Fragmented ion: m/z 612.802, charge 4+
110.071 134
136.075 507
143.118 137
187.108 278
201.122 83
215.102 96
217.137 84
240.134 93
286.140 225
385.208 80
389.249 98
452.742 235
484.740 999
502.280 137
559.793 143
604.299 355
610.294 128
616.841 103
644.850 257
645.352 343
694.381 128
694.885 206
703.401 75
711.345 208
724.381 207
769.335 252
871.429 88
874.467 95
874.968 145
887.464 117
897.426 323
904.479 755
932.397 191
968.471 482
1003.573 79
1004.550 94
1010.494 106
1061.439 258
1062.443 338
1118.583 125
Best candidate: DVLHSC[Carbamidomethyl]GYEVGLDVSNNTVNKK (90%)
Mods: carbamidomethylation on C6; Molecular formula: C103H166N30O37S; Monoisotopic mass: 2447.1751 Da; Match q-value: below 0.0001; From protein: threonine--tRNA ligase (TGME49_300260, S8EWL8); Organism: Toxoplasma gondii; Residues whose order the peaks leave open: D1-V2, L3-G7, G11-L12, S15-N16, N17-V19, N20-K22
Interpreted peaks:
| m/z | ion |
|---|---|
| 389.249 | y3 |
| 703.401 | y6 |
| 904.479 | y8 |
| 452.742 | y8^2 |
| 1003.573 | y9 |
| 502.280 | y9^2 |
| 1118.583 | y10 |
| 559.793 | y10^2 |
| 644.850 | y12^2 |
| 694.381 | y13^2 |
| 215.102 | b2 |
| 769.335 | b7 |
| 932.397 | b8 |
| 1061.439 | b9 |
| 887.464 | y8-17 |
| 187.108 | a2 |
| 201.122 | TV internal |
| 286.140 | EVG internal |
| 385.208 | VGLD internal |
| 110.071 | imm(H) |
| 136.075 | imm(Y) |
| 645.352 | y12^2 iso1 |
| 694.885 | y13^2 iso1 |
| 1062.443 | b9 iso1 |

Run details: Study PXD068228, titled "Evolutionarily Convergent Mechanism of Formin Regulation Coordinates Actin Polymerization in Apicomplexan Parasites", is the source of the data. The biological material was derived from Toxoplasma gondii ME49. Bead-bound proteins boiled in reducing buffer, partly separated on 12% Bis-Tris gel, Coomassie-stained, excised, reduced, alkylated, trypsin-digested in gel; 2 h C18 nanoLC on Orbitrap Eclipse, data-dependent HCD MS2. Conditions of this sample: strain: ME49; extract: in-gel tryptic digest. Proteins were subjected to digestion with trypsin. MS/MS acquired on Orbitrap Eclipse.